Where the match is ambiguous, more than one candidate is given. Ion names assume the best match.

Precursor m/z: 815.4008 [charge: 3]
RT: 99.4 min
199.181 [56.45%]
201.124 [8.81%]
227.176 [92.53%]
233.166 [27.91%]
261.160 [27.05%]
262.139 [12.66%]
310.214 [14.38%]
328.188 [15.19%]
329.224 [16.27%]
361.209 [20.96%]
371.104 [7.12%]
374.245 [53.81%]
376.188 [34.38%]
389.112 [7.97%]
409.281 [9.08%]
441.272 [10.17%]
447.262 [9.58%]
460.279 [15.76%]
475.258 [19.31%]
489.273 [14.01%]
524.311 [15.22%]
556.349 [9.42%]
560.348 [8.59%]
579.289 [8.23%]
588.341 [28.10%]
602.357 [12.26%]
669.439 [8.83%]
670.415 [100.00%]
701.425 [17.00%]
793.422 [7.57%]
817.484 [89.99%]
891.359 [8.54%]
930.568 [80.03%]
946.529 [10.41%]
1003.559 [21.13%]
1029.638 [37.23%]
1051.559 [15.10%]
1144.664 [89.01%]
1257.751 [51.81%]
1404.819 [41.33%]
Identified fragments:
b4-H2O	371.104
b4	389.112
b8	891.359
y8	946.529
Best hit: C[+39.9949]SSAFQNLLPFYSPVVEDFIK (35%); IMLFTNEDNPHGNDSAKASRAR (10%)
The evidence is split between these peptides.
Neutral mass: 2443.181 Da

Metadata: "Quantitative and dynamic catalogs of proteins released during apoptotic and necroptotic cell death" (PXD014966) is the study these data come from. Organism: Homo sapiens. The study maps proteins released by human myeloid cells undergoing TNF-induced apoptosis or necroptosis using label-free proteomics in time-course experiments. These runs are total proteomes of cells treated with vehicle, a caspase inhibitor, or TNF plus a SMAC mimetic for 1 to 7 hours. Recorded for this sample: time: 7 h; method: label-free. Proteins were subjected to digestion with trypsin. The peptide ions were fragmented by HCD.